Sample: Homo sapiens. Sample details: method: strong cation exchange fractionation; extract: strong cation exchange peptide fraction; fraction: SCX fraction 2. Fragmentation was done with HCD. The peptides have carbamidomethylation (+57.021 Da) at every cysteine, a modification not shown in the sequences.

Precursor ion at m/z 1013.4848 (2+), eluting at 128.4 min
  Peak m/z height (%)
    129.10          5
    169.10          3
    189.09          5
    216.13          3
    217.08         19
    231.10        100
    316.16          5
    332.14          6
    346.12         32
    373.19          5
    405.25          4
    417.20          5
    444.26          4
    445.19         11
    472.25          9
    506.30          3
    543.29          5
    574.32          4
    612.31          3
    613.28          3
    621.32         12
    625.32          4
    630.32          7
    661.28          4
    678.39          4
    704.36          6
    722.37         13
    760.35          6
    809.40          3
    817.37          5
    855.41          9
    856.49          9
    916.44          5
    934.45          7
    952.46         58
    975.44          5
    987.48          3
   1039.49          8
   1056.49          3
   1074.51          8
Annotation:
231.10	y2 +PD
332.14	y3 +T
855.41	y8
952.46	y9 +P
1039.49	y10 +S
217.08	b2 +SE
346.12	b3 +E
445.19	b4 +V
613.28	b6 +PA
760.35	b7 +F
817.37	b8 +G
916.44	b9 +V
987.48	b10 +A
1074.51	b11 +S
934.45	y9-H2O
1056.49	b11-H2O
189.09	a2
417.20	a4
169.10	int(PA)
316.16	int(PAF)
373.19	int(PAFG)
405.25	int(PPPL)
472.25	int(PAFGV)
506.30	int(PPPLT)
543.29	int(PAFGVA)
621.32	int(PPPLTD)
625.32	int(PPLTDT)
Proposed peptide: SEEVPAFGVASPPPLTDTPD (confidence 0.99)
Modified residues: none | Calculated mass: 2024.9579 Da | Error: -1.4 ppm | Explained intensity: 83% | Taxon: Homo sapiens | Stretches of unproven order: S1-E2, P5-A6, P13-D17, P19-D20